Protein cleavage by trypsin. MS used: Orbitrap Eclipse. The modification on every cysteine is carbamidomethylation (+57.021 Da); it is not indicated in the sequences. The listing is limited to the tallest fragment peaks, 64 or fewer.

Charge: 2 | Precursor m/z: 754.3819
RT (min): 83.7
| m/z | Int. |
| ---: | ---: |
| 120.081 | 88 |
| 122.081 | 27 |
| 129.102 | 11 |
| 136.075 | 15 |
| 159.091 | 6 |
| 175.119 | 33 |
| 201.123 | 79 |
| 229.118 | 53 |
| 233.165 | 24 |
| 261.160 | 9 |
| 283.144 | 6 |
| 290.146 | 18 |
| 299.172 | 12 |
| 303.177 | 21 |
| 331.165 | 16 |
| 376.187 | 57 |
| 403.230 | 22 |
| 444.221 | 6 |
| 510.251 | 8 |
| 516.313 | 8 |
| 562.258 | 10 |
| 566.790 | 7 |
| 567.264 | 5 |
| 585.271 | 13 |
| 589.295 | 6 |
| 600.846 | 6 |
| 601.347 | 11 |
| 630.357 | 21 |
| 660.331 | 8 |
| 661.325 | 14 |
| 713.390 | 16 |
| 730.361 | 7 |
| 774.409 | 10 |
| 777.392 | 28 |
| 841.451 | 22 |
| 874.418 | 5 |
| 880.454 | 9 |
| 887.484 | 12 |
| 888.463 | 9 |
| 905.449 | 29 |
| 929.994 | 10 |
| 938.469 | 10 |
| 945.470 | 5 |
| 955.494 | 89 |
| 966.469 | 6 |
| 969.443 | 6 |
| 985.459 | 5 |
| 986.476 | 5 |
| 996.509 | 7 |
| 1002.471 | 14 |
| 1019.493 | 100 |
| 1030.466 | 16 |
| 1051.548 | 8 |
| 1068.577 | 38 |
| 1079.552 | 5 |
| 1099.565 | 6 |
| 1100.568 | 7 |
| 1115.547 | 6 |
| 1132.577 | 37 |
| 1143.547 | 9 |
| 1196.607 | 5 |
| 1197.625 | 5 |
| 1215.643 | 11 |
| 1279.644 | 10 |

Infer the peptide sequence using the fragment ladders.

Precursor: m/z 754.3819; charge: 2+; neutral mass: 1506.749 Da.

In the y series, reading runs from the C-terminus and begins at water plus a proton (19.018):
y1 175.119: +156.101 = R
y2 290.146: +115.027 = D
y3 403.230: +113.084 = L/I
y4 516.313: +113.083 = L/I
y5 630.357: +114.044 = N
y6 777.392: +147.035 = M(+15.99)
y7 905.449: +128.057 = Q
y8 1019.493: +114.044 = N
y9 1132.577: +113.084 = L/I
y10 1279.644: +147.067 = F
The gap from the last y ion to the whole peptide (MH+) is 228.11, which corresponds to maybe D + L/I, or E + V, or M + P; order not shown

b series, N-terminal end first, starting from the mass of a proton (1.007):
b2 229.118: +228.111 = maybe D + L/I, or E + V, or M + P; order not shown
b3 376.187: +147.069 = F

These steps get as far as <gap 228.111>FLNQM[+15.9949]NLLDR, leaving the gaps open. Each L may be isoleucine.

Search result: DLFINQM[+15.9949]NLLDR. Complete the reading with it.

228.111 = DL (calculated 228.111)
Whole peptide: calculated 1506.750 Da, measured 1506.749.

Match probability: 99%
Peak annotations: immonium F at 120.081, y1 at 175.119, a2 at 201.123, b2 at 229.118, int(LF-28) at 233.165, int(LF) at 261.160, y2 at 290.146, b3 at 376.187, y3 at 403.230, y7-18(2+) at 444.221, y8(2+) at 510.251, y4 at 516.313, y9(2+) at 566.790, y5 at 630.357, y6-64 at 713.390, y6 at 777.392, y7-64 at 841.451, y7 at 905.449, y8-64 at 955.494, y8-17 at 1002.471, y8 at 1019.493, y9-64 at 1068.577, y9-17 at 1115.547, y9 at 1132.577, y10-64 at 1215.643, y10 at 1279.644